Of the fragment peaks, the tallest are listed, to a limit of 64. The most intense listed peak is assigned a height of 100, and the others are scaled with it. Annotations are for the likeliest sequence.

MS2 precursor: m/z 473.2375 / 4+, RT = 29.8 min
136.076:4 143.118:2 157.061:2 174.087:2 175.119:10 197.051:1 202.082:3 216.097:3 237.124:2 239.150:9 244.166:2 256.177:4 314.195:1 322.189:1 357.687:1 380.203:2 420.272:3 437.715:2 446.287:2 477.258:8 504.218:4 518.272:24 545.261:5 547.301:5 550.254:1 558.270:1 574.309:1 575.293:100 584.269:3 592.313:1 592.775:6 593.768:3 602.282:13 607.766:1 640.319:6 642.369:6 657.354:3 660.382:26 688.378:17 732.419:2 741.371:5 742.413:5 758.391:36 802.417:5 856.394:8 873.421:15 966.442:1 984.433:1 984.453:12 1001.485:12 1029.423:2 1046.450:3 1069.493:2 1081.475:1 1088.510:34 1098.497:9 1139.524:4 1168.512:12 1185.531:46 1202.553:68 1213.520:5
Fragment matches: b5 = 575.29, y9 = 1202.55, y9-NH3 = 1185.53, y5 = 758.39, y8 = 1088.51, a6 = 660.38, b4 = 518.27, b6 = 688.38, y6 = 873.42, y7-NH3 = 984.45, y7 = 1001.49, y1 = 175.12, b2-NH3 = 239.15, y6-NH3 = 856.39, y3-NH3 = 477.26, y4-NH3 = 640.32, y9-H2O++ = 592.78, a5 = 547.30, y5-NH3 = 741.37, b7 = 802.42, b2 = 256.18, Y immonium = 136.08, int(NS) = 202.08, int(SQ) = 216.10, int(NS-CO) = 174.09, b5-NH3 = 558.27, y2-NH3 = 314.20
First choice: VRFDGINSQDTYYRR (99%)
Modified residues: none
Calculated mass: 1888.9180 Da
Precursor error: +1.5 ppm
Bonds covered: 9 of 14
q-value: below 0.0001
Organism: Sordaria macrospora
Order not fixed by the main ion series: V1-R2, F3-D4, T11-R14

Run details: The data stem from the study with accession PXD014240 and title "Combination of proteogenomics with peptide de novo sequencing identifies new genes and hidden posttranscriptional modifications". The sample under study is from Sordaria macrospora. Sample details: strain: R19027 (wild type); genotype: wild type; genome: PRJNA391581; material: mycelium; time: 7 days; medium: BMM liquid medium; method: trypsin digestion, pH 8. Peptides were generated by digestion with trypsin.